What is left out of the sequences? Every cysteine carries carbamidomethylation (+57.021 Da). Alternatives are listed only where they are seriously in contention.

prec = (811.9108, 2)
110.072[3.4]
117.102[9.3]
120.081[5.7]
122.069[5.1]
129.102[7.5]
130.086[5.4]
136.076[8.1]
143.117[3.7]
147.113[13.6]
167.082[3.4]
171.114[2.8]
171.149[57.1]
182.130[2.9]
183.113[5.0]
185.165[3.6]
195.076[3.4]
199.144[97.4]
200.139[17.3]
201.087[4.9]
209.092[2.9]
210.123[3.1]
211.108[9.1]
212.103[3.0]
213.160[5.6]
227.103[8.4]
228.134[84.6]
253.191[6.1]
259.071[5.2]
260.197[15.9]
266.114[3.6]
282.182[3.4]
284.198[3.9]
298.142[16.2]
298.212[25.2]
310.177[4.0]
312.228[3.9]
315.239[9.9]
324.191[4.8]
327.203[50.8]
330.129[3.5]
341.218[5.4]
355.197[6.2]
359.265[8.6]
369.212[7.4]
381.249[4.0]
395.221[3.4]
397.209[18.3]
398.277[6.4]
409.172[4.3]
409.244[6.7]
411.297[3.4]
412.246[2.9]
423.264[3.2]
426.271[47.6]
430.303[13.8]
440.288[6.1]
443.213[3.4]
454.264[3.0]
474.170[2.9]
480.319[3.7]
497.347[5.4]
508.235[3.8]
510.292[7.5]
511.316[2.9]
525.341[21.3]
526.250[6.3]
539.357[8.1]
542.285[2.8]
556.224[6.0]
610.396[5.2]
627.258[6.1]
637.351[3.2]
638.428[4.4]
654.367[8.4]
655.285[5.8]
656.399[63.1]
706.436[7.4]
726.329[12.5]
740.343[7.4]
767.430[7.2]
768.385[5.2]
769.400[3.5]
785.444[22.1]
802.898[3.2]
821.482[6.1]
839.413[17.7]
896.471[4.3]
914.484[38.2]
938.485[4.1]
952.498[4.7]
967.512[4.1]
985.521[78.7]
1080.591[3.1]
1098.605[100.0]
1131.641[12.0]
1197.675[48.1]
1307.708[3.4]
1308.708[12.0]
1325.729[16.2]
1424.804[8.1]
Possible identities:
1) QM(ox)TDPNVALTFLEK - 0.45
2) something unlisted - 0.55
Precursor neutral mass: 1621.807 Da
Annotation:
147.113,y1 +K
637.351,y5
821.482,y7 +AL
1131.641,y10 +PNV
129.102,y1-H2O
130.086,y1-NH3
212.103,b2-CH4SO
259.071,b2-NH3
474.170,b4-H2O
802.898,prec-H2O²⁺
120.081,immonium F

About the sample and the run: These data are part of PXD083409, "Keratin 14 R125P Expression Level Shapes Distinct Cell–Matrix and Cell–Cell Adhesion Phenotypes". Species sampled: Homo sapiens. Sample conditions: material: integrin adhesion complexes from keratinocytes; time: 72 h culture; extract: DTBP-crosslinked integrin adhesion complex isolation, in-gel trypsin digestion. Digest: trypsin. Source instrument: Q Exactive HF.